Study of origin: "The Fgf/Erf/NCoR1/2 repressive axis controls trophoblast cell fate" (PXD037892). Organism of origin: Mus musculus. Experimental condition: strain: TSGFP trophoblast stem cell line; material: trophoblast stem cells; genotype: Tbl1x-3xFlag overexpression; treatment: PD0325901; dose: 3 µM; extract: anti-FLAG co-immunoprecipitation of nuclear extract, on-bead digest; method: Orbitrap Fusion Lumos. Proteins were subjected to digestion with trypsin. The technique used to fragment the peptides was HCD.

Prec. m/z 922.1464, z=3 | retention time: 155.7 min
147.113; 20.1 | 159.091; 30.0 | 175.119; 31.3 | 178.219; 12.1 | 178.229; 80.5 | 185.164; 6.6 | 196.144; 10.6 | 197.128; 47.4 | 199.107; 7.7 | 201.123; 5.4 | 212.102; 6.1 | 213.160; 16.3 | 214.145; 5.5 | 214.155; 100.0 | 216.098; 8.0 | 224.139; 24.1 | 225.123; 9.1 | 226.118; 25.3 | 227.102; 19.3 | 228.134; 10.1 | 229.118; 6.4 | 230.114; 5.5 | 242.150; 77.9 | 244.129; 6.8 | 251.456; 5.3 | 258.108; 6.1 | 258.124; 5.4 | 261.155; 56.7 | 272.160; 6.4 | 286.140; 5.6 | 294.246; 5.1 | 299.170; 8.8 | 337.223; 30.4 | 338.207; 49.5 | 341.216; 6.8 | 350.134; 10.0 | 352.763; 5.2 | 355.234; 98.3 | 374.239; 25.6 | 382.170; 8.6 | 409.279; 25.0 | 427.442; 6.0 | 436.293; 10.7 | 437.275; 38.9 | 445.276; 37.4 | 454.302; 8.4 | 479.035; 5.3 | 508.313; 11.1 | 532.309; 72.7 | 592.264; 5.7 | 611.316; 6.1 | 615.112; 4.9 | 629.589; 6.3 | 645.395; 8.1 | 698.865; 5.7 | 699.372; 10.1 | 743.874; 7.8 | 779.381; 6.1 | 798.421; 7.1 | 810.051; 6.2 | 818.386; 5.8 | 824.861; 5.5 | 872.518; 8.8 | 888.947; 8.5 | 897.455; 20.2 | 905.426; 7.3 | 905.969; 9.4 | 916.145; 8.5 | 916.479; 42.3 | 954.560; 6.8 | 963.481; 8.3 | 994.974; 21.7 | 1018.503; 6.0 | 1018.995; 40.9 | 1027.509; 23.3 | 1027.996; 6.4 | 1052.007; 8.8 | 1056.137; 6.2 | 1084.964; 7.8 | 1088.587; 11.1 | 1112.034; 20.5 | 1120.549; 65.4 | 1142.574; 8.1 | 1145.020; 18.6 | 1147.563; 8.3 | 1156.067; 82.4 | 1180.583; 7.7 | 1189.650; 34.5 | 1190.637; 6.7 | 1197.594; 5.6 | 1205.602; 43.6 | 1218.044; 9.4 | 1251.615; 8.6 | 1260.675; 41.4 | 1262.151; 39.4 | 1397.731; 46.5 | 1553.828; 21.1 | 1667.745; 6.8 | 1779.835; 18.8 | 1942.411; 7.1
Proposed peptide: QLLVAWQDQEGVHATTDNLISALNK (confident, 99%)
Modifications: none; Calculated mass: 2763.4192 Da; Backbone bonds with an ion: 19 of 24; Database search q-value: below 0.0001
Matched peaks: 214.16 a2 | 355.23 b3 | 1156.07 y21(2+) | 242.15 b2 | 532.31 y5 | 1120.55 y20(2+) | 261.16 y2 | 338.21 b3-NH3 | 1397.73 y13 | 1205.60 y22(2+) | 1260.68 y12 | 1019.00 y19-NH3(2+) | 1262.15 y23(2+) | 437.28 b4-NH3 | 445.28 y4 | 1189.65 y11 | 337.22 b3-H2O | 159.09 immonium W | 374.24 y3 | 224.14 b2-H2O | 1027.51 y19(2+) | 994.97 b18-H2O(2+) | 1553.83 y15 | 1112.03 y20-NH3(2+) | 897.46 y17-NH3(2+) | 147.11 y1 | 213.16 LV internal | 508.31 b5-NH3 | 1088.59 y10 | 436.29 b4-H2O | 699.37 y13(2+) | 228.13 NL internal | 905.97 y17(2+) | 225.12 b2-NH3 | 299.17 ALN internal | 872.52 y8 | 1052.01 b19-NH3(2+) | 916.15 parent-H2O(3+) | 454.30 b4 | 963.48 y18(2+) | 1147.56 y21-NH3(2+) | 645.40 y6 | 743.87 b13-H2O(2+) | 341.22 NLI internal | 244.13 y2-NH3 | 185.16 LV-CO internal | 272.16 ISA internal | 258.11 QE internal | 1018.50 y19-H2O(2+) | 286.14 EGV internal | 230.11 QE-CO internal | 258.12 AW internal | 201.12 IS internal